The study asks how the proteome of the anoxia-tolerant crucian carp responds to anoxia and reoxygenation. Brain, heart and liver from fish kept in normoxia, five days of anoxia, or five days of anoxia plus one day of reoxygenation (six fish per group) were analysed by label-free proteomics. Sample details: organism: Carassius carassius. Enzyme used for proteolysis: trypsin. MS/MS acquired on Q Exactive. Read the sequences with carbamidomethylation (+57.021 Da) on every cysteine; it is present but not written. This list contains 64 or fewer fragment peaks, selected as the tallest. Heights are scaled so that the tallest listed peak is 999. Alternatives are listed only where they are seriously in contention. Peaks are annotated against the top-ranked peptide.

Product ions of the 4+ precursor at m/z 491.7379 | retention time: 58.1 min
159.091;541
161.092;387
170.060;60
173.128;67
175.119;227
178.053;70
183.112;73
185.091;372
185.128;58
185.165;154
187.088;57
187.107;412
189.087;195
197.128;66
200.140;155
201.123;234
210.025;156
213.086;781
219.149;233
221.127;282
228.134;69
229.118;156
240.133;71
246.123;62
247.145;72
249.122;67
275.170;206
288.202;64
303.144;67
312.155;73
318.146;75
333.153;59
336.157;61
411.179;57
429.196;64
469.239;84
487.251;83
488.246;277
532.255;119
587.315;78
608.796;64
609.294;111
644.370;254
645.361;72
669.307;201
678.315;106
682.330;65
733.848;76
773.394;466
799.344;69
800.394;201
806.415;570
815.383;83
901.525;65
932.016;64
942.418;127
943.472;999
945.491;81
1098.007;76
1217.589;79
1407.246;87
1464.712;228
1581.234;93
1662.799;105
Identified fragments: y(3) +GAK 275.17 | y(5) +PD 487.25 | y(7) +YR 806.42 | y(8) +H 943.47 | y(10)++ +SW 608.80 | y(11)++ +F 682.33 | y(12) +T 1464.71 | b(2) +TS 189.09 | y(2)-H2O 200.14 | y(2)-NH3 201.12 | y(4)-NH3++ 187.09 | y(5)-H2O 469.24 | a(2) 161.09 | internal PDV 312.16 | internal TFS-H2O 318.15 | internal TFS 336.16 | internal SWH 411.18 | W immonium 159.09
Match: TSPDVTFSWHYRPDGAK (very high, 99%)
PTMs: none
Calculated mass: 1962.9224 Da
Share of listed intensity explained: 38%
Bond coverage: 8 of 16
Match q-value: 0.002
Peptide ends: one end was not made by the enzyme